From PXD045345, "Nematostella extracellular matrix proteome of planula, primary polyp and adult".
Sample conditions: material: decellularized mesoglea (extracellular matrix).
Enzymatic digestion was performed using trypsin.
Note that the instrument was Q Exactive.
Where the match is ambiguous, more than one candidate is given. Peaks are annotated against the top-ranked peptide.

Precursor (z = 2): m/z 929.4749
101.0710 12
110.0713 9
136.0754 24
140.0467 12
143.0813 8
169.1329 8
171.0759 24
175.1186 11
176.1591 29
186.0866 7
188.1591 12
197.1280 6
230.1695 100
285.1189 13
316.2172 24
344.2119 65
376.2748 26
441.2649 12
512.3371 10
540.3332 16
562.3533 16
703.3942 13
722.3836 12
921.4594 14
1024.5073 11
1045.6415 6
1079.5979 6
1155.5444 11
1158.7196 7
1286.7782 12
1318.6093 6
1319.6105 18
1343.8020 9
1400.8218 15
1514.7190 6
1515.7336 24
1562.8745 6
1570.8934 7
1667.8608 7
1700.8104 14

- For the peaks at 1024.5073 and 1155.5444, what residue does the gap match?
  Taking the difference yields 131.0371, in agreement with methionine (M), residue mass 131.0405.

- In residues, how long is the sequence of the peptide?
  11 residues long.

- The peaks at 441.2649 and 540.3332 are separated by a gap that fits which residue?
  Delta = 99.0683; match: valine (V) (residue mass 99.0684).

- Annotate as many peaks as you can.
  intact tag (230.1695) | b1 (344.2119) | y1 (376.2748) | Imm-Y (136.0754) | a1 (316.2172) | b3 (540.3332) | y2 (562.3533) | b6 (921.4594) | b4 (703.3942) | b2 (441.2649) | Imm-Q (101.0710) | y3 (722.3836) | y7 (1155.5444) | y6 (1024.5073) | a3 (512.3371) | internal PV-CO (169.1329) | internal PV (197.1280) | y8 (1318.6093) | y10 (1514.7190)

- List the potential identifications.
  (tmt)-NPVYMSSQC(cam)WK(tmt) - near certain, 99%

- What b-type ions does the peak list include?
  b1, b2, b3, b4 and b6.

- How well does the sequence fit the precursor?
  Error +1.8 ppm vs. calculated m/z 929.4732.